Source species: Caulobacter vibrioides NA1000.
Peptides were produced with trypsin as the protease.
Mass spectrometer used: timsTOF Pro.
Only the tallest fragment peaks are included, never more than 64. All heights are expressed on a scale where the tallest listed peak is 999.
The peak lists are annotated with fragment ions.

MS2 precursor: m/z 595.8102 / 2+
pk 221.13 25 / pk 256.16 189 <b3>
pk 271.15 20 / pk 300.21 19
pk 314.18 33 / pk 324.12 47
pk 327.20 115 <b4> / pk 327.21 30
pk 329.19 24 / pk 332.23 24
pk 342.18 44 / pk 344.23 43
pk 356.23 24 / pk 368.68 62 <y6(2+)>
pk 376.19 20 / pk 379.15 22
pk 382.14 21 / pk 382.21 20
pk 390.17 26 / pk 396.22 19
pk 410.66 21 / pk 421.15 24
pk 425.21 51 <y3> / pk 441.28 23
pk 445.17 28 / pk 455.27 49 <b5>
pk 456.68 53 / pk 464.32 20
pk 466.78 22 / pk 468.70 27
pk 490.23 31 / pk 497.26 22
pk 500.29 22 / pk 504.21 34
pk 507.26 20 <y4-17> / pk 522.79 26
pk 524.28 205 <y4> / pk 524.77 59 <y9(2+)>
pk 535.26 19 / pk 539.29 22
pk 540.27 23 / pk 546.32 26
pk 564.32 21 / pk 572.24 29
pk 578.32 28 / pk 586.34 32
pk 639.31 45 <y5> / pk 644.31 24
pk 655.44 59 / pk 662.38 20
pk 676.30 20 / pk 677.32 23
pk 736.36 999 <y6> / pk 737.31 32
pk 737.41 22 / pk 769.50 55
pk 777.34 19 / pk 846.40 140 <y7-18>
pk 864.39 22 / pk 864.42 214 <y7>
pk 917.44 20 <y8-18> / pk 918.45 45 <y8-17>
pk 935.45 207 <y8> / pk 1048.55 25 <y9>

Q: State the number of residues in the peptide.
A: 11 amino acid residues.

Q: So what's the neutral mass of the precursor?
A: Computed: 1189.606 Da. Method: (m/z − 1.00728) × 2.

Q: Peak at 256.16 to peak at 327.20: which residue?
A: The match is alanine (A): gap 71.04, residue mass 71.04.

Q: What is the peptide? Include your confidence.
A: AALAQPDVSYR
Estimated confidence: very strong

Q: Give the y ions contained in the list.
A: y3, y4, y5, y6, y7, y8 and y9.

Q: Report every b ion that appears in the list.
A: b3, b4 and b5.

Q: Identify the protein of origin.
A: Low-specificity L-threonine aldolase (CCNA_03190, A0A0H3CBP0), residues 127 to 137.